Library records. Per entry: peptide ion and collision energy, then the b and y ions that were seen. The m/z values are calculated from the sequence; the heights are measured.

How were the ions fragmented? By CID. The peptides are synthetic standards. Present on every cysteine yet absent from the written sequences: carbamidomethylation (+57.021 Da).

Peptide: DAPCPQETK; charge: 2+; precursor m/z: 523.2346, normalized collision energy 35
187.071 1 <b2>
248.160 1 <y2>
253.134 1 <y4++>
284.124 1 <b3>
301.661 1 <y5++>
377.203 1 <y3>
381.676 1 <y6++>
430.203 100 <y7++>
444.155 4 <b4>
465.721 2 <y8++>
505.262 13 <y4>
541.208 1 <b5>
602.314 5 <y5>
669.266 1 <b6>
762.345 2 <y6>
798.309 1 <b7>
859.398 4 <y7>
899.356 1 <b8>
930.435 1 <y8>

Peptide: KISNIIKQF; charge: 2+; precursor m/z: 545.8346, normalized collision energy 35
166.086 3 <y1>
222.134 2 <b4++>
242.186 9 <b2>
268.166 1 <y4++>
294.145 22 <y2>
324.708 1 <y5++>
329.218 2 <b3>
335.218 1 <b6++>
399.266 3 <b7++>
422.240 31 <y3>
425.245 1 <y7++>
443.261 2 <b4>
463.295 64 <b8++>
481.787 1 <y8++>
535.324 16 <y4>
556.345 21 <b5>
648.408 5 <y5>
669.429 53 <b6>
762.451 6 <y6>
797.524 100 <b7>
849.483 40 <y7>
925.583 3 <b8>
962.567 19 <y8>

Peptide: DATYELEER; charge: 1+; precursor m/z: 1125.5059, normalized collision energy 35
433.204 1 <y3>
451.182 1 <b4>
546.288 12 <y4>
580.225 2 <b5>
675.331 3 <y5>
693.309 1 <b6>
822.352 1 <b7>
838.394 3 <y6>
939.442 4 <y7>
951.394 1 <b8>
1010.479 100 <y8>

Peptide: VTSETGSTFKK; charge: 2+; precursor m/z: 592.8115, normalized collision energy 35
201.123 12 <b2>
275.208 4 <y2>
288.155 1 <b3>
305.682 1 <y5++>
384.716 7 <y7++>
417.198 3 <b4>
422.276 4 <y3>
449.237 2 <y8++>
492.753 100 <y9++>
518.246 3 <b5>
523.324 5 <y4>
543.277 87 <y10++>
575.267 56 <b6>
610.356 8 <y5>
662.299 1 <b7>
667.377 35 <y6>
763.347 1 <b8>
768.425 45 <y7>
897.468 15 <y8>
910.415 3 <b9>
984.500 67 <y9>
1038.510 5 <b10>
1085.547 6 <y10>

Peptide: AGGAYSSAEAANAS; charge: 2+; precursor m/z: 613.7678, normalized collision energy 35
177.087 2 <y2>
186.087 6 <b3>
257.124 8 <b4>
291.130 25 <y3>
362.167 11 <y4>
420.188 21 <b5>
433.204 25 <y5>
507.220 12 <b6>
594.252 6 <b7>
633.284 7 <y7>
665.289 16 <b8>
720.316 12 <y8>
794.332 42 <b9>
807.348 21 <y9>
865.369 34 <b10>
936.406 100 <b11>
970.411 7 <y10>
1041.448 1 <y11>
1050.449 30 <b12>
1098.470 1 <y12>
1121.486 5 <b13>
1155.491 1 <y13>

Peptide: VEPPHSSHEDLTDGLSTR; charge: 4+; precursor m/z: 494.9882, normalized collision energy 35
175.119 1 <y1>
182.103 2 <y3++>
229.118 18 <b2>
238.645 2 <y4++>
267.156 2 <y5++>
276.167 5 <y2>
280.645 1 <b5++>
291.140 1 <b8+++>
324.161 1 <b6++>
324.669 5 <y6++>
326.171 1 <b3>
334.154 1 <b9+++>
363.199 78 <y3>
367.677 1 <b7++>
372.497 3 <b10+++>
375.193 3 <y7++>
410.191 8 <b11+++>
423.224 1 <b4>
431.735 1 <y8++>
436.206 1 <b8++>
443.874 22 <b12+++>
444.213 22 <y12+++>
473.223 1 <y13+++>
476.283 10 <y4>
482.216 26 <b13+++>
489.249 1 <y9++>
500.728 4 <b9++>
501.223 4 <b14+++>
518.910 1 <y14+++>
533.304 22 <y5>
538.918 9 <b15+++>
551.261 4 <y15+++>
558.241 3 <b10++>
560.283 1 <b5>
567.929 5 <b16+++>
583.611 100 <y16+++>
601.611 1 <b17+++>
614.783 16 <b11++>
622.299 1 <y11++>
626.626 2 <y17+++>
647.315 1 <b6>
648.331 11 <y6>
665.307 16 <b12++>
665.815 16 <y12++>
709.331 1 <y13++>
722.821 15 <b13++>
734.347 1 <b7>
749.379 2 <y7>
751.331 80 <b14++>
777.861 1 <y14++>
807.873 6 <b15++>
826.387 1 <y15++>
851.389 1 <b16++>
862.463 1 <y8>
901.913 1 <b17++>
939.435 1 <y17++>
977.490 1 <y9>
1000.448 1 <b9>
1115.475 1 <b10>

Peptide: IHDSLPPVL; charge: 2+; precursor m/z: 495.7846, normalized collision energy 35
227.108 1 <b4++>
231.170 2 <y2>
251.150 3 <b2>
328.223 8 <y3>
332.177 8 <b6++>
366.177 5 <b3>
380.703 30 <b7++>
425.276 94 <y4>
430.237 100 <b8++>
439.243 6 <y8++>
453.209 2 <b4>
538.360 2 <y5>
566.293 85 <b5>
625.392 1 <y6>
663.346 13 <b6>
740.419 1 <y7>
760.399 2 <b7>
859.467 31 <b8>
877.478 1 <y8>

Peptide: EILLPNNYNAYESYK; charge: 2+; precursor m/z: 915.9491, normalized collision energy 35
310.176 1 <y2>
356.218 7 <b3>
397.208 2 <y3>
437.701 1 <y7++>
469.302 7 <b4>
519.232 1 <y8++>
526.251 2 <y4>
566.355 1 <b5>
576.254 1 <y9++>
633.275 1 <y10++>
680.398 1 <b6>
681.802 33 <y11++>
689.314 3 <y5>
738.344 18 <y12++>
760.351 1 <y6>
794.886 8 <y13++>
851.428 2 <y14++>
874.394 5 <y7>
957.504 1 <b8>
1037.457 3 <y8>
1071.547 1 <b9>
1142.584 1 <b10>
1151.500 2 <y9>
1265.543 2 <y10>
1305.647 1 <b11>
1362.596 100 <y11>
1434.690 1 <b12>
1475.680 5 <y12>
1521.722 1 <b13>
1588.764 1 <y13>
1684.785 1 <b14>